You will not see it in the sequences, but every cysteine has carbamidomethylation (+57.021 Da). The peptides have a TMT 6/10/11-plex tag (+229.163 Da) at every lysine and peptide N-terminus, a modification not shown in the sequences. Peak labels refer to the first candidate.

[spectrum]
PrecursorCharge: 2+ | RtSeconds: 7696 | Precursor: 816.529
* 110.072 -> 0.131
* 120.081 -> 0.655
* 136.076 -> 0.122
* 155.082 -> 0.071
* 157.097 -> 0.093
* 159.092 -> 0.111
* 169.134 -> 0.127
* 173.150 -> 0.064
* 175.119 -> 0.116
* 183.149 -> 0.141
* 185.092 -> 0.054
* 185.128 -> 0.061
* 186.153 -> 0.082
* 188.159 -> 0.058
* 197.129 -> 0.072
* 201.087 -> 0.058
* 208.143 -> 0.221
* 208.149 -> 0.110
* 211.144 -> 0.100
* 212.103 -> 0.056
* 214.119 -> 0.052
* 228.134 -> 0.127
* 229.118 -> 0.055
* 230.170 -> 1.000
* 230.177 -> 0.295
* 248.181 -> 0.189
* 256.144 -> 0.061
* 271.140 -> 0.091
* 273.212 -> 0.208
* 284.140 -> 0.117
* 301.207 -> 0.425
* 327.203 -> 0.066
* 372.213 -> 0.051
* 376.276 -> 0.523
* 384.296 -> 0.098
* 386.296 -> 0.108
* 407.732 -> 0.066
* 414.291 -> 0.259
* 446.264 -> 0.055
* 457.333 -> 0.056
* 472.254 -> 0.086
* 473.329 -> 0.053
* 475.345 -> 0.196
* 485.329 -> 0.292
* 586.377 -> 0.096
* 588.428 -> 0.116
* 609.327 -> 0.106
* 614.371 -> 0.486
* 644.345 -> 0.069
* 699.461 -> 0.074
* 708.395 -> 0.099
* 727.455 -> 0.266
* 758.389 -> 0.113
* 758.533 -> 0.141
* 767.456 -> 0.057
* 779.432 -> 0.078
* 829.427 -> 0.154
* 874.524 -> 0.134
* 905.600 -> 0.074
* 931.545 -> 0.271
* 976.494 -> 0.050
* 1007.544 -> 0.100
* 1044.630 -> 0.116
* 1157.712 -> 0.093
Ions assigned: imm. F = 120.081; int LA = 185.128; int AE = 201.087; cleaved tag = 230.170; a1 = 273.212; b1 = 301.207; y1 = 376.276; a2 = 386.296; b2 = 414.291; a3 = 457.333; y2 = 475.345; b3 = 485.329; a4 = 586.377; y3 = 588.428; b4 = 614.371; a5 = 699.461; b5 = 727.455; y5 = 758.533; b6 = 874.524; y6 = 905.600; b7 = 931.545; b8 = 1044.630; b9 = 1157.712
Putative peptide: ALAELFGLLVK
ID confidence: 99%
Next best: none close
Modified residues: only the fixed ones | Elemental formula: C73[13C]8H136N14[15N]2O18 | Calculated monoisotopic mass: 1631.0428 Da | Explained intensity: 59% | Backbone bonds with an ion: 10 of 10 | Protein match: E3 ubiquitin-protein ligase HUWE1 (HUWE1, Q7Z6Z7) | Location: 1062-1072 | Protein's organism: Homo sapiens

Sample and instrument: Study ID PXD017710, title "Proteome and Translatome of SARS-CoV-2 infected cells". The sample under study is from Homo sapiens. Recorded for this sample: run type: fraction series; material: cells; fraction: 8. The peptides result from digestion with trypsin. Peptides were fragmented with HCD and the spectra were recorded on Q Exactive HF.